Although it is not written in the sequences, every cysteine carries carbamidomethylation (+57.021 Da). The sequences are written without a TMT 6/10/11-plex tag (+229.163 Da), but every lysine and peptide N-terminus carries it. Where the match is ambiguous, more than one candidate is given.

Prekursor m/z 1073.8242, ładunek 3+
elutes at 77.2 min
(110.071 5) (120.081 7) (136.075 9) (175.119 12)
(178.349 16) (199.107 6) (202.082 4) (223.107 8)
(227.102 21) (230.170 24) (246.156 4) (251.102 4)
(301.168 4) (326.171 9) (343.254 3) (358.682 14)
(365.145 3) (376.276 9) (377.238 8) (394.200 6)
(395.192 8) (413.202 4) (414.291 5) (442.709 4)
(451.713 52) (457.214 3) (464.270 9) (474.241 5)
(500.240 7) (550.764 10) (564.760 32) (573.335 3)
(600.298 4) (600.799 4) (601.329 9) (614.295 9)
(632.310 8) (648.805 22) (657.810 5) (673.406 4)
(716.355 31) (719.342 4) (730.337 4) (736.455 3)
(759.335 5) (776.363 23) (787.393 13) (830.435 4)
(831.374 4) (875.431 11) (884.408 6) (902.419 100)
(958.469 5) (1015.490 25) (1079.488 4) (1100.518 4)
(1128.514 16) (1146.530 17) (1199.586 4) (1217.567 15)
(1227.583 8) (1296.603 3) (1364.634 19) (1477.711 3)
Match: FSHDADPEVSYNSIFAMGM(+15.99)VGSGTNNAR, moderate; else FSHDADPEVSYNSIFAM(+15.99)GMVGSGTNNAR, very low
Same sequence; the site is what is uncertain.
Neutral mass: 3218.451 Da
Marked peaks (top candidate): 902.419: b(6)+, 451.713: b(6)++, 564.760: b(8)++, 716.355: b(4)+, 1015.490: y(11)-CH4SO+, 230.170: intact tag, 776.363: y(8)+, 648.805: b(10)-H2O++, 227.102: int PE, 1364.634: y(14)-CH4SO+, 1146.530: y(12)-CH4SO+, 1128.514: b(8)+, 1217.567: y(13)-CH4SO+, 358.682: b(4)++, 787.393: b(5)+, 175.119: y(1)+, 875.431: y(9)+, 136.075: Imm-Y, 326.171: int PEV, 464.270: b(2)+, 614.295: b(9)++, 601.329: b(3)+, 377.238: b(1)+, 632.310: y(6)+, 223.107: int SY-CO, 1227.583: b(9)+, 500.240: b(7)++, 120.081: Imm-F, 199.107: int PE-CO, 394.200: b(5)++, 884.408: b(6)-H2O+, 759.335: y(8)-NH3+, 474.241: y(4)+, 110.071: Imm-H, 958.469: y(10)-CH4SO+, 657.810: b(10)++, 719.342: y(7)+, 1199.586: a(9)+, 1100.518: a(8)+, 202.082: int NS, 301.168: b(3)++, 251.102: int SY, 246.156: y(2)+, 831.374: b(13)-NH3++, 442.709: b(6)-H2O++, 413.202: int PEVS, 1079.488: y(11)+, 730.337: b(11)-H2O++, 1296.603: b(10)-H2O+, 573.335: a(3)+, 365.145: int SYN, 457.214: y(4)-NH3+, 1477.711: y(15)-CH4SO+

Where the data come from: The study's record names Homo sapiens and Mus musculus. The sample: material: patient-derived xenograft tumor; clinical group: ER-positive breast cancer; fraction: 05. Digestion: trypsin. Run on LTQ Orbitrap, fragmented with HCD.